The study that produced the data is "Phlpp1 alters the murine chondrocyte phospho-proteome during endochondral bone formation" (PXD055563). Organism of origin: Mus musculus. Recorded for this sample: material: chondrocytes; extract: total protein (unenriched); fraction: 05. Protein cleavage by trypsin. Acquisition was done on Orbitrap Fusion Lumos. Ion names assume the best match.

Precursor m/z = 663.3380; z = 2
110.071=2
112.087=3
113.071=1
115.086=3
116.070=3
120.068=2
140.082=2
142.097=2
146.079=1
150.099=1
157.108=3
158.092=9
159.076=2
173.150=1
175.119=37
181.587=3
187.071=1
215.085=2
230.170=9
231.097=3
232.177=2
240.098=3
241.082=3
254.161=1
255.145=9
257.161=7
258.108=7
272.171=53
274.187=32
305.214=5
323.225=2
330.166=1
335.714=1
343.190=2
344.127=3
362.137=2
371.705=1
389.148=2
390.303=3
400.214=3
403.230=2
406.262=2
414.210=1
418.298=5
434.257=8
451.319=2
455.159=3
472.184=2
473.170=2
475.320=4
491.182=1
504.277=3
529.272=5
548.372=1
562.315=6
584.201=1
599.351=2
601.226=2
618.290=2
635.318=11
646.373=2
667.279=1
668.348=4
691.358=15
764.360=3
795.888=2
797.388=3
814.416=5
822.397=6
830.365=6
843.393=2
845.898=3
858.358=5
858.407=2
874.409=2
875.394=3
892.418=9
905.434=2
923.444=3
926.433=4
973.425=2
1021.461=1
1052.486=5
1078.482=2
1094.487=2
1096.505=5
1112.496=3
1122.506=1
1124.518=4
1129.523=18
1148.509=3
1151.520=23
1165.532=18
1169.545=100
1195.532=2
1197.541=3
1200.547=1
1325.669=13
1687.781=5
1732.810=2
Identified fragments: y1 = 175.119 | y2 = 274.187 | y3 = 403.230 | y4 = 504.277 | y5 = 635.318 | y6 = 764.360 | y7 = 892.418 | b1 = 434.257 | b2 = 562.315 | b3 = 691.358 | b4 = 822.397 | b5 = 923.444 | b6 = 1052.486 | y1-H2O = 157.108 | y1-NH3 = 158.092 | y2-NH3 = 257.161 | y5-NH3 = 618.290 | y7-H2O = 874.409 | y7-NH3 = 875.394 | b5-H2O = 905.434 | a1 = 406.262 | precursor = 1325.669 | int. TEV = 330.166 | int. EMT-H2O = 344.127 | int. EMT = 362.137 | int. QEM = 389.148 | int. EMTE = 491.182 | imm R-NH3 = 112.087 | whole tag = 305.214
Best match: [TMTpro]-EQEMTEVR
Probability correct: 99%
Modified residues: a TMTpro tag on the N-terminus | Theoretical neutral mass: 1324.6618 Da | Share of listed intensity explained: 34% | Bond coverage: 7 of 7 | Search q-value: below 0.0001 | Protein: Lamin-B2 (Lmnb2, P21619) | Protein's organism: Mus musculus | Residues whose order the peaks leave open: none